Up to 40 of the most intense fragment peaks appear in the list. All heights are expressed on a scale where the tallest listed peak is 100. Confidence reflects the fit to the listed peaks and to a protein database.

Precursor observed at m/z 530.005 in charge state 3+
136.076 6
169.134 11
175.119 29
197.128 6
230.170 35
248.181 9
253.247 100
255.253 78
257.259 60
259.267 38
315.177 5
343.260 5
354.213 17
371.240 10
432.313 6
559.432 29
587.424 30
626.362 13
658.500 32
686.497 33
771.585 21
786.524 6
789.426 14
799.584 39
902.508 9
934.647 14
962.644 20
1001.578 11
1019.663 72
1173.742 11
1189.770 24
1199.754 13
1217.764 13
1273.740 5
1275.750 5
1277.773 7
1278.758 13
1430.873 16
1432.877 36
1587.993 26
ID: (tmt)-K(tmt)VLYGPTPVR (0.99)
Modifications: a TMT 6/10/11-plex tag on the N-terminus and a TMT 6/10/11-plex tag on K1 | Formula: C69[13C]8H128N16[15N]2O17 | Monoisotopic mass: 1586.9914 Da | Matched intensity: 57% | Cleavages seen: 7 of 9 | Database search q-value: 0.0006 | Observed mass: 1586.993 Da
Ions assigned:
b5	1019.66
b3	799.58
cleaved tag	230.17
b2	686.50
a2	658.50
b1	587.42
a1	559.43
y1	175.12
parent	1587.99
a7	1189.77
a3	771.59
b4	962.64
y3-NH3	354.21
a4	934.65
y7	789.43
b7	1217.76
y6	626.36
b7-H2O	1199.75
int PV-CO	169.13
y9	1001.58
y3	371.24
y8	902.51
int PV	197.13
Y immonium	136.08

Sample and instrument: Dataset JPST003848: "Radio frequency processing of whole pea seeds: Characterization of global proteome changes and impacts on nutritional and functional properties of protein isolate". Sample from Lathyrus oleraceus subsp. oleraceus. Experimental condition: material: seed protein isolate. The digestion used trypsin. Instrument used: Q Exactive.